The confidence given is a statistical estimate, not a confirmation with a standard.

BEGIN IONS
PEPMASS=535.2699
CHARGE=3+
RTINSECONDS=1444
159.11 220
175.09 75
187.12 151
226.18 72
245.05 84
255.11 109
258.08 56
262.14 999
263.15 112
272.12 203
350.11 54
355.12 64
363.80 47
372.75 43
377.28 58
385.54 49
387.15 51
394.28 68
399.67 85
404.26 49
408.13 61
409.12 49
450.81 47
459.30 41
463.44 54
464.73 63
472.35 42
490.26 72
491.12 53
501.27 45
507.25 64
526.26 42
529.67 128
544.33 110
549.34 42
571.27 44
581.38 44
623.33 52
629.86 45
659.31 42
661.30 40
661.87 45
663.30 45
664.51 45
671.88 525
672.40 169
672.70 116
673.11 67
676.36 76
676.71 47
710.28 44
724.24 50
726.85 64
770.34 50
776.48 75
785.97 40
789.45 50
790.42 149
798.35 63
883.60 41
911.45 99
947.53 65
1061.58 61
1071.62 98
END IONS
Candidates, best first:
  RDDRNSALWLDSR | 99%
Mods: none
Calculated monoisotopic mass: 1602.7863 Da
Bond coverage: 11 of 12
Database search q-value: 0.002
From protein: 38 kDa RNA-binding protein (RB38, Q6EMK7)
Protein positions: 169-181
Organism: Chlamydomonas reinhardtii
Peak labels:
m/z 159.11: W immonium
m/z 175.09: y1
m/z 245.05: y2-NH3
m/z 255.11: b2-NH3
m/z 262.14: y2
m/z 272.12: b2
m/z 372.75: b6 2+
m/z 377.28: y3
m/z 387.15: b3
m/z 399.67: b7-NH3 2+ or b7-H2O 2+
m/z 408.13: b7 2+
m/z 464.73: b8 2+
m/z 490.26: y4
m/z 526.26: b4-NH3
m/z 659.31: y5-NH3
m/z 671.88: b11 2+
m/z 676.36: y5
m/z 789.45: y6
m/z 798.35: b7-NH3
m/z 911.45: b8-NH3
m/z 947.53: y8
m/z 1061.58: y9

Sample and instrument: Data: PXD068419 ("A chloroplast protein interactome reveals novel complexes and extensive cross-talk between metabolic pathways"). The biological material was derived from Chlamydomonas reinhardtii. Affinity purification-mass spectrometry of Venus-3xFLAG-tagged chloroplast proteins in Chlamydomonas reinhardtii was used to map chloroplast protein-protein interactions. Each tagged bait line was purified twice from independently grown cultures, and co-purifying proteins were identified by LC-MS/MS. Enzyme: trypsin. Recorded on Orbitrap Fusion Lumos. Fragment tolerance: 0.5 m/z.